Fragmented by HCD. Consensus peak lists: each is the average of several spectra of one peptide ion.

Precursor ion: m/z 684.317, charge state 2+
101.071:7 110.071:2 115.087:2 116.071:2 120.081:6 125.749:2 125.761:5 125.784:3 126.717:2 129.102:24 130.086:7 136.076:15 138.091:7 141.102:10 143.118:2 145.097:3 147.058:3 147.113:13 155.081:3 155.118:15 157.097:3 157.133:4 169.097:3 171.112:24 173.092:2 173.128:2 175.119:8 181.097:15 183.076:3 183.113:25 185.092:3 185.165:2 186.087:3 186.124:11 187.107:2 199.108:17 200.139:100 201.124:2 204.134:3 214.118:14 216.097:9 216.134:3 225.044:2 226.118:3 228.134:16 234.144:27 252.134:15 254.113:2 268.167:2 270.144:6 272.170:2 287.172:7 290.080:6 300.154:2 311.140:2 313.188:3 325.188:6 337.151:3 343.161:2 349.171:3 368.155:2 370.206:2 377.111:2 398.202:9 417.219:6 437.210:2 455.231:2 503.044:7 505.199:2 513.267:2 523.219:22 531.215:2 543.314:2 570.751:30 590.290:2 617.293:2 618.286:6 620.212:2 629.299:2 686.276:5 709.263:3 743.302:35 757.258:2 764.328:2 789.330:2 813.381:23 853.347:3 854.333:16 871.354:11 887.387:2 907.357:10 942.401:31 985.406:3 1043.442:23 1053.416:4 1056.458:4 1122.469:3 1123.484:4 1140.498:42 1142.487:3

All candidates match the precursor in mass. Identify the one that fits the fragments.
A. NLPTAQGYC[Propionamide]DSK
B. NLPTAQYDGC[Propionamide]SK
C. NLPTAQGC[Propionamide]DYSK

NLPTAQGYC[Propionamide]DSK, listed as A.

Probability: 99%
Assigned peaks: 101.071 [immonium Q], 129.102 [y1-H2O], 130.086 [y1-NH3], 136.076 [immonium Y], 145.097 [int TA-CO], 147.113 [y1], 155.081 [int TA-H2O], 171.112 [int PT-CO], 173.092 [int TA], 181.097 [int PT-H2O], 186.087 [int QG], 199.108 [int PT], 200.139 [a2], 216.134 [y2-H2O], 228.134 [b2], 234.144 [y2], 252.134 [int PTA-H2O], 270.144 [int PTA], 290.080 [int C[Propionamide]D], 325.188 [b3], 349.171 [y3], 377.111 [int C[Propionamide]DS], 398.202 [int PTAQ], 455.231 [int PTAQG], 505.199 [y4-H2O], 523.219 [y4], 570.751 [y10^2], 618.286 [y11-H2O^2], 686.276 [y5], 743.302 [y6], 853.347 [y7-H2O], 854.333 [y7-NH3], 871.354 [y7], 942.401 [y8], 1043.442 [y9], 1123.484 [y10-NH3], 1140.498 [y10]